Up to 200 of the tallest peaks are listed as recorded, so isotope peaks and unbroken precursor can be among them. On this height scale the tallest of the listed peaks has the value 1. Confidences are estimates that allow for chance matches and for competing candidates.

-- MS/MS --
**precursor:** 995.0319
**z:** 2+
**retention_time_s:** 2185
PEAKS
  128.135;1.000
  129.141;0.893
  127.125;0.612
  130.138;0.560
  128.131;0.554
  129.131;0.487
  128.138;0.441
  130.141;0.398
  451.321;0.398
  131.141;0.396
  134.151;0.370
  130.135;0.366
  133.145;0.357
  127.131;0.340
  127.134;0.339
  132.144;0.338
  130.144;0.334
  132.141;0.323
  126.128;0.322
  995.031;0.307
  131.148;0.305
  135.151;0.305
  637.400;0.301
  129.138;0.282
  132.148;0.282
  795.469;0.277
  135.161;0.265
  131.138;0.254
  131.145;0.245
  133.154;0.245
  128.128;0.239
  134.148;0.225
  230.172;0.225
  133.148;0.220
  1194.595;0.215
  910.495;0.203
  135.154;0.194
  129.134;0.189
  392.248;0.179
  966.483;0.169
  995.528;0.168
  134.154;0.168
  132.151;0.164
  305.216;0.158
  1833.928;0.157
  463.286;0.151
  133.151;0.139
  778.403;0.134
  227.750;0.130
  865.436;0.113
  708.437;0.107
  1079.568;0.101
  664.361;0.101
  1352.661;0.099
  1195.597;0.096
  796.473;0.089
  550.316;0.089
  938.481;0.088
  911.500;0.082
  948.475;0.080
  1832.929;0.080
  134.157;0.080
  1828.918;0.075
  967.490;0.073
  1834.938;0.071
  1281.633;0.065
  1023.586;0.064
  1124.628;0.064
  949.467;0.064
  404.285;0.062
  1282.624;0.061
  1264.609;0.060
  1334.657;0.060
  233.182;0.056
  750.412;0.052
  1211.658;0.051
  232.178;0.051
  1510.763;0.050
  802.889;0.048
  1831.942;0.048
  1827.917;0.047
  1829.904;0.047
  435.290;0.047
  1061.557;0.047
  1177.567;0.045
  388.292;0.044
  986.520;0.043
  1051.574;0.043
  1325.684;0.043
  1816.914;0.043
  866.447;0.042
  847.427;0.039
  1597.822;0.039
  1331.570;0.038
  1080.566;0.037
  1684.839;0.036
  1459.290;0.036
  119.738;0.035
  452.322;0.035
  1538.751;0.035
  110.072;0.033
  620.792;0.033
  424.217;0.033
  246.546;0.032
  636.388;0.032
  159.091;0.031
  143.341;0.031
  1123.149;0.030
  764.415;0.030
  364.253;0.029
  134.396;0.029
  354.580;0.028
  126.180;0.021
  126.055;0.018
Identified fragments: [(451.321, "y1"), (637.400, "y2"), (708.437, "y3"), (795.469, "y4"), (910.495, "y5"), (1023.586, "y6"), (1124.628, "y7"), (1211.658, "y8"), (1597.822, "y12"), (392.248, "b1"), (463.286, "b2"), (550.316, "b3"), (664.361, "b4"), (778.403, "b5"), (865.436, "b6"), (966.483, "b7"), (1079.568, "b8"), (1194.595, "b9"), (1281.633, "b10"), (1352.661, "b11"), (1538.751, "b12"), (847.427, "b6-H2O"), (948.475, "b7-H2O"), (949.467, "b7-NH3"), (1061.557, "b8-H2O"), (1177.567, "b9-NH3"), (1264.609, "b10-NH3"), (1334.657, "b11-H2O"), (364.253, "a1"), (435.290, "a2"), (750.412, "a5"), (1051.574, "a8"), (986.520, "p-NH3 2+"), (995.031, "p 2+"), (159.091, "Imm-W"), (305.216, "whole tag"), (126.128, "reporter"), (127.125, "reporter"), (127.131, "reporter"), (127.134, "reporter"), (128.128, "reporter"), (128.131, "reporter"), (128.135, "reporter"), (128.138, "reporter"), (129.131, "reporter"), (129.134, "reporter"), (129.138, "reporter"), (129.141, "reporter"), (130.135, "reporter"), (130.138, "reporter"), (130.141, "reporter"), (130.144, "reporter"), (131.138, "reporter"), (131.141, "reporter"), (131.145, "reporter"), (131.148, "reporter"), (132.141, "reporter"), (132.144, "reporter"), (132.148, "reporter"), (132.151, "reporter"), (133.145, "reporter"), (133.148, "reporter"), (133.151, "reporter"), (133.154, "reporter"), (134.148, "reporter"), (134.151, "reporter"), (134.154, "reporter"), (134.157, "reporter"), (135.151, "reporter"), (135.154, "reporter"), (135.161, "reporter"), (452.322, "y1 M+1"), (796.473, "y4 M+1"), (866.447, "b6 M+1"), (911.500, "y5 M+1"), (967.490, "b7 M+1"), (995.528, "p 2+ M+1"), (1080.566, "b8 M+1"), (1195.597, "b9 M+1")]
Candidates, best first:
* [TMTpro]-SASNNSTIDSAWK[TMTpro]: 0.99
Elemental formula: C73[13C]14H139N19[15N]4O29; Precursor error: +1.6 ppm; Explained intensity: 90%; From protein: E3 ubiquitin-protein ligase HUWE1 (HUWE1, Q7Z6Z7); Peptide ends: one end was not made by the enzyme

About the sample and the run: The material is from Homo sapiens. Experimental condition: material: cells. For digestion, trypsin was used. MS2 fragmentation method: HCD.